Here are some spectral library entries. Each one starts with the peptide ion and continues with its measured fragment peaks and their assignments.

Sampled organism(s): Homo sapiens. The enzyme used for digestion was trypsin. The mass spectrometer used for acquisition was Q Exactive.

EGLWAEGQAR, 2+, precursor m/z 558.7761
102.06 5 a(1)
110.07 9
120.08 6
129.10 11
130.07 3
136.08 6
141.10 4
147.11 8
159.08 3 a(2)
159.09 60 imm. W
169.06 8 b(2)-H2O
169.13 5
170.06 5
175.12 14 y(1)
179.08 3
183.11 5
185.17 5
186.09 3 int GQ
186.12 3
187.07 28 b(2)
187.09 9
189.12 3
200.14 5
201.12 8
204.13 18
207.08 4
229.09 7
229.12 7
230.13 3 int WA-CO
246.16 4 y(2)
254.15 5
258.12 4 int WA
272.18 3 int LW-CO
283.14 3
300.16 9 b(3)
300.17 3 int LW
303.15 3
342.18 8
351.20 7
352.21 12
400.69 9 y(7)-NH3++
431.24 37 y(4)
440.23 9
468.22 15 b(4)-H2O
486.24 3 b(4)
515.27 24
539.26 3 b(5)-H2O
561.28 7
613.31 3 y(6)-H2O
614.29 3 y(6)-NH3
631.32 100 y(6)
646.32 4
648.27 3
699.29 6
774.37 3
781.33 3
798.36 5
800.37 5 y(7)-NH3
817.40 67 y(7)
887.46 5
890.40 3
912.94 3
913.44 4
930.48 4 y(8)
Confidence: confident, 99%

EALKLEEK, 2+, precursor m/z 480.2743
102.06 15 a(1)
110.07 7
129.10 100 y(1)-H2O
130.09 29 y(1)-NH3
136.08 18
143.08 4
147.11 36 y(1)
155.08 14
157.13 4
171.08 4
173.06 4
173.09 29 a(2)
175.12 6
183.08 13 b(2)-H2O
201.09 23 b(2)
212.14 4
215.14 4 int LE-CO
220.92 4
240.13 10
242.19 12 int LK
243.13 5 int LE
244.13 4
249.16 15
258.14 31 y(2)-H2O
268.96 4
270.95 5
276.16 31 y(2)
277.15 6
323.69 8 y(5)++
344.17 32
353.22 4
371.23 5 y(6)-H2O++
372.18 4 int LEE
380.23 11 y(6)++
387.19 15 y(3)-H2O
405.20 12 y(3)
415.75 11 y(7)++
437.21 8
462.26 4
471.27 59 parent-H2O++
482.26 4
500.27 7 y(4)-H2O
509.35 4
517.26 5
518.28 40 y(4)
519.33 9
535.29 7
537.34 17 b(5)-H2O
555.35 5 b(5)
570.30 4
574.28 10
583.32 7
628.37 6 y(5)-H2O
646.38 35 y(5)
666.38 15 b(6)-H2O
682.39 8
684.39 9 b(6)
687.32 48
718.35 4
759.46 24 y(6)
795.43 4 b(7)-H2O
813.43 5 b(7)
830.50 6 y(7)
845.45 4
Confidence: confident, 99%

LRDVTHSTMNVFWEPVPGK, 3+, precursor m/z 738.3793
104.05 5 imm. M
110.07 9 imm. H
115.09 5
120.08 11 imm. F
129.10 15 y(1)-H2O
130.07 6
130.09 6 y(1)-NH3
133.04 6
147.11 13 y(1)
148.06 6
155.08 8 int PG
159.09 10 imm. W
169.13 8
186.12 6 y(2)-H2O
201.12 8 int VT
204.13 21 y(2)
244.17 5
258.09 8
283.14 6
283.18 4 y(3)-H2O
301.19 100 y(3)
308.09 10
315.11 10
316.13 7 int WE
347.70 8
361.70 7 b(6)++
396.21 5 b(7)-H2O++
405.14 28
405.22 7 b(7)++
437.73 6
446.74 23 b(8)-H2O++
455.74 9 b(8)++
462.17 20
496.25 7
497.31 17 y(5)
512.25 5 b(9)-H2O++
564.29 9
569.28 4 b(10)-H2O++
578.28 60 b(10)++
585.34 8 b(5)
591.21 7
608.34 6 y(6)-H2O
613.82 14
626.35 5 y(6)
627.82 39 b(11)++
659.32 5
666.36 7
692.84 4 b(12)-NH3++
701.35 16 b(12)++
722.40 12 b(6)
727.31 5
791.33 5
794.39 8 b(13)++
809.43 6 b(7)
812.43 8 y(7)
828.46 5
850.40 6 b(14)-NH3++
858.91 18 b(14)++
926.53 5
959.50 17 y(8)
1058.56 5 y(9)
1143.60 5
1254.63 4 b(11)
1401.69 10 b(12)
Confidence: confident, 99%

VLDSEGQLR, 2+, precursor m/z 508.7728
101.07 1 imm. Q
110.07 3
113.07 1
129.10 9
133.04 1
136.08 2
141.10 1
147.11 2
158.09 2 y(1)-NH3
169.10 1
171.15 3
173.13 1
175.07 1 int DS-CO
175.12 9 y(1)
178.05 2
183.11 1
184.11 1
185.16 62 a(2)
186.09 1 int GQ
189.09 1 int SE-CO
199.14 1
199.18 2
203.07 1 int DS
204.13 2
213.16 17 b(2)
217.08 2 int SE
220.51 4
229.12 3 int LD
271.18 1 y(2)-NH3
288.20 4 y(2)
302.48 1
314.10 2
328.19 3 b(3)
404.21 2
408.73 2
416.26 1 y(3)
452.23 2
473.28 19 y(4)
517.19 1
565.31 1
566.31 2
602.33 9 y(5)
617.33 2
671.35 1 y(6)-H2O
689.36 43 y(6)
786.37 6 y(7)-H2O
787.36 6 y(7)-NH3
789.44 1
790.39 2
804.39 100 y(7)
815.45 2
816.46 4
819.38 5
860.46 1
899.46 2 y(8)-H2O
917.47 22 y(8)
Confidence: confident, 99%